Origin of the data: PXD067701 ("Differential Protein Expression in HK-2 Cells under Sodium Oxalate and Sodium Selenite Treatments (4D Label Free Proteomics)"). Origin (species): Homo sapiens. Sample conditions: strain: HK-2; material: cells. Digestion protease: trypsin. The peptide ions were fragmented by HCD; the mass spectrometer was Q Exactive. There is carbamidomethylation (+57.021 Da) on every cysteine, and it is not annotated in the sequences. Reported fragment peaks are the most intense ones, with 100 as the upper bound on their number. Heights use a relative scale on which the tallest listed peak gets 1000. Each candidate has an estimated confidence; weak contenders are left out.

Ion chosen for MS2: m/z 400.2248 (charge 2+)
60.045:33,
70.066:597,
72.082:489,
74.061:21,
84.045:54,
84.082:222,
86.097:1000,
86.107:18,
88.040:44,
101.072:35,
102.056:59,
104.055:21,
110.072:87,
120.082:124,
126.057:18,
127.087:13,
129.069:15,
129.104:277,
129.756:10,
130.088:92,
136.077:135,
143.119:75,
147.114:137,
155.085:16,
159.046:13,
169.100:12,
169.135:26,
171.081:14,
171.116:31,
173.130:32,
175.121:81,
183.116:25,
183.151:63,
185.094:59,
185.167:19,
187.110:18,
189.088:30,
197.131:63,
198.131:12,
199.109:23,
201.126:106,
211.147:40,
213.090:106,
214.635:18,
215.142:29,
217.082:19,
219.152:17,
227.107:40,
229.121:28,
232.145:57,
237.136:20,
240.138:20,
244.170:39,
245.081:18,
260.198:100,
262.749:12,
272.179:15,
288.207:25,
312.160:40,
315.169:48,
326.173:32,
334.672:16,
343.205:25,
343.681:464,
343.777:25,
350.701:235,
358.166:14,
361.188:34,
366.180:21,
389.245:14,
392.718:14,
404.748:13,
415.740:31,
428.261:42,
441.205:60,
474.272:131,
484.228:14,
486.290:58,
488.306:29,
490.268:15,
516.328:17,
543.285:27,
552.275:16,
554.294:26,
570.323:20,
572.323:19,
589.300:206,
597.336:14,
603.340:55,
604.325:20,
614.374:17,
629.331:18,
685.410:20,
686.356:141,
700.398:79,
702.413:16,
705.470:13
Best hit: LPDLEGR [98%]
Modified residues: none; Molecular formula: C34H58N10O12; Theoretical neutral mass: 798.4236 Da; Matched intensity: 48%; Cleavages seen: 6 of 6; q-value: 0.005; Protein's organism: Homo sapiens; Precursor neutral mass: 798.435 Da; Specificity: one end was not made by the enzyme
Identified fragments: imm(P) = 70.066, imm(E-18) = 84.045, imm(L/I) = 86.097, imm(D) = 88.040, imm(E) = 102.056, y1 = 175.121, a2 = 183.151, internal PD-28 = 185.094, internal DL-28 = 201.126, b2 = 211.147, internal PD = 213.090, internal DL = 229.121, y2 = 232.145, b3 = 326.173, y6-18^2 = 334.672, y6^2 = 343.681, internal DLE = 358.166, y3 = 361.188, y4 = 474.272, y5 = 589.300, y6 = 686.356